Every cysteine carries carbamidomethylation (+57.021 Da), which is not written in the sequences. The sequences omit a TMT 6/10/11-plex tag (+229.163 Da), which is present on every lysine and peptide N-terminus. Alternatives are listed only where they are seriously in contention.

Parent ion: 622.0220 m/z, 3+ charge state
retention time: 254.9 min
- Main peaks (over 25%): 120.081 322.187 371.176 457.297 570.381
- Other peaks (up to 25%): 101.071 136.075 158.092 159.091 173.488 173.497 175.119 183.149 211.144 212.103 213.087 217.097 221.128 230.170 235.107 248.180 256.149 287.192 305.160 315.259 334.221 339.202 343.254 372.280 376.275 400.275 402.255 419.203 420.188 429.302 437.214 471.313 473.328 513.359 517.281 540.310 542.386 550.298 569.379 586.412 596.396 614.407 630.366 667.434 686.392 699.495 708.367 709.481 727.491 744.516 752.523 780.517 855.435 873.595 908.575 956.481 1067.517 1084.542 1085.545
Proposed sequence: INLPIQTFSALN(+0.98)FR (secure, 99%)
Mods: deamidation on N12; Elemental formula: C84[13C]4H139N20[15N]O23; Precursor error: -0.8 ppm; Matched intensity: 65%; Cleavages seen: 12 of 13; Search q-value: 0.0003; Order taken from the database: S9-A10
Annotated peaks: y1 at 175.119, y2 at 322.187, y3 at 437.214, y4 at 550.298, y6 at 708.367, y7 at 855.435, y8 at 956.481, y9 at 1084.542, b1 at 343.254, b2 at 457.297, b3 at 570.381, b4 at 667.434, b5 at 780.517, b6 at 908.575, y1-NH3 at 158.092, y2-NH3 at 305.160, y3-H2O at 419.203, y3-NH3 at 420.188, y9-NH3 at 1067.517, a1 at 315.259, a2 at 429.302, a3 at 542.386, a5 at 752.523, LP-CO internal at 183.149, LP internal at 211.144, FS-H2O internal at 217.097, FS internal at 235.107, PIQ internal at 339.202, immonium Q at 101.071, immonium F at 120.081, cleaved tag at 230.170, y9 isotope at 1085.545

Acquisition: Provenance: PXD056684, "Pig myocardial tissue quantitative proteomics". Sample source (organism): Sus scrofa domesticus. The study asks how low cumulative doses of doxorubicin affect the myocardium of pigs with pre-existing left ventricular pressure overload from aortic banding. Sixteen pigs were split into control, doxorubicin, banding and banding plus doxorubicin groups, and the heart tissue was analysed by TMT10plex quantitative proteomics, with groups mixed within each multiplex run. Recorded for this sample: strain: Large White; material: myocardial tissue. The proteins had been digested by trypsin. Tandem mass spectra were obtained on Orbitrap Fusion by means of HCD fragmentation.